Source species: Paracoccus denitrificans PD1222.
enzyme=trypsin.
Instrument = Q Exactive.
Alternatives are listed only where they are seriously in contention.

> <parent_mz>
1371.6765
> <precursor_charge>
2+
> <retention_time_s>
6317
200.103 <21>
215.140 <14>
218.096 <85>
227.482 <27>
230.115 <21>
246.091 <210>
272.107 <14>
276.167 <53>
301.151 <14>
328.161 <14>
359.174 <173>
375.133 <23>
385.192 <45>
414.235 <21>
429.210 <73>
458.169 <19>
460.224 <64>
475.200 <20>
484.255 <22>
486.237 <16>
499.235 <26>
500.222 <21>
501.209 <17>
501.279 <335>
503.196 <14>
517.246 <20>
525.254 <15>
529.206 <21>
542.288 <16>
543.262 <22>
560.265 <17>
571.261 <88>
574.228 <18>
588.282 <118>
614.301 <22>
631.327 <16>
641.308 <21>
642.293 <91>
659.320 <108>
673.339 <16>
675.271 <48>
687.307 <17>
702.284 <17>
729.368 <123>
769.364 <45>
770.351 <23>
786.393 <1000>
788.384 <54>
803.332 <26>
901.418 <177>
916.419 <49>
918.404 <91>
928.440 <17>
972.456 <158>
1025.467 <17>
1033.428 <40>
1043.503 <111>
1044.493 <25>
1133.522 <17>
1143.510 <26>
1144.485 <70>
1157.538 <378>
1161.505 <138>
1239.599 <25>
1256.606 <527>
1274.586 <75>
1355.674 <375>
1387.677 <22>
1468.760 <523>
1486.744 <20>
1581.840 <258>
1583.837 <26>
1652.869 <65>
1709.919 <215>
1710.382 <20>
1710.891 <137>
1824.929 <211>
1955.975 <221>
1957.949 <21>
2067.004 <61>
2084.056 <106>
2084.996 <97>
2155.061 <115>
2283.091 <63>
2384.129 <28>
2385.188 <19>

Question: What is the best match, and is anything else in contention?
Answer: NMITGAAQMDGAILVVNAADGPMPQTR
Confidence: 99%

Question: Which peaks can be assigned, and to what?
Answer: 786.393 [y7]; 1256.606 [y12]; 1468.760 [y14]; 1157.538 [y11]; 1355.674 [y13]; 501.279 [y4]; 1581.840 [y15]; 1955.975 [y19]; 1709.919 [y17]; 1824.929 [y18]; 246.091 [b2]; 901.418 [y8]; 359.174 [b3]; 972.456 [y9]; 1161.505 [b12]; 729.368 [y6]; 588.282 [b6]; 2155.061 [y21]; 1043.503 [y10]; 659.320 [b7]; 642.293 [b7-NH3]; 571.261 [b6-NH3]; 218.096 [a2]; 1274.586 [b13]; 1144.485 [b12-NH3]; 1652.869 [y16]; 460.224 [b4]; 2067.004 [y20-NH3]; 276.167 [y2]; 769.364 [b8-H2O]; 499.235 [b5-H2O]; 375.133 [internal QMD]; 770.351 [b8-NH3]; 484.255 [y4-NH3]; 614.301 [y5-H2O]; 1387.677 [b14]; 500.222 [b5-NH3]; 230.115 [internal QT]; 641.308 [b7-H2O]; 200.103 [internal AQ]; 517.246 [b5]; 1486.744 [b15]; 631.327 [a7]; 215.140 [internal IT]; 301.151 [internal TGAA]; 328.161 [internal GAAQ]

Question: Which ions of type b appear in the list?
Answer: b2, b3, b4, b5, b6, b7, b12, b13, b14 and b15.